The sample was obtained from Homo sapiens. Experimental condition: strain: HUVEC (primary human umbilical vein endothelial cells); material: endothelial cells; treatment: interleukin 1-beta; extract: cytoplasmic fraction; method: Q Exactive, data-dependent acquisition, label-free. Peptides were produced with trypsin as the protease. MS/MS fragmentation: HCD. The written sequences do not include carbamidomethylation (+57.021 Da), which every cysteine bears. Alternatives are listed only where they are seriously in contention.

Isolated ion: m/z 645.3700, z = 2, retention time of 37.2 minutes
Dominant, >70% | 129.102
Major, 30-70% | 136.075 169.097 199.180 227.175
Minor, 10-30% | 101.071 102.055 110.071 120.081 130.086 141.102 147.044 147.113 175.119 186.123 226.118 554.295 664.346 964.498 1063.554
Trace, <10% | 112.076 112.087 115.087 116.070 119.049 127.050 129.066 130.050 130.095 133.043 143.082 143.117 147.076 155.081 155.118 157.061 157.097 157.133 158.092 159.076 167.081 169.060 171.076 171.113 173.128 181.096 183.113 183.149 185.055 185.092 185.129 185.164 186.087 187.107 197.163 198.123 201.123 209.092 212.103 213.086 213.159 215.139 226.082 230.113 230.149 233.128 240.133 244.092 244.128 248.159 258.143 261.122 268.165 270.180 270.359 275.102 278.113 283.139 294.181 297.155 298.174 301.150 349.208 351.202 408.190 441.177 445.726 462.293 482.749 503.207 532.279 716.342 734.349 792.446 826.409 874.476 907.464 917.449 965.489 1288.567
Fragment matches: 147.11 = y1 +K; 248.16 = y2 +T; 349.21 = y3 +T; 462.29 = y4 +L; 664.35 = y6 +SD; 792.45 = y7 +K; 907.46 = y8 +N(deam); 964.50 = y9 +G; 482.75 = y9^2+; 1063.55 = y10 +V; 532.28 = y10^2+; 227.18 = b2 +LL; 129.10 = y1-H2O; 130.09 = y1-NH3; 230.15 = y2-H2O; 445.73 = y8-NH3^2+; 199.18 = a2; 270.18 = int LVG; 301.15 = int GN(deam)K
Possible peptides:
1) LLVGN(deam)KSDLTTK: 0.99
Molecular formula: C56H100N14O20; Calculated monoisotopic mass: 1288.7238 Da; Mass error: +1.3 ppm; Explained intensity: 38%; Neutral mass: 1288.725 Da; Residues whose order the peaks leave open: S7-D8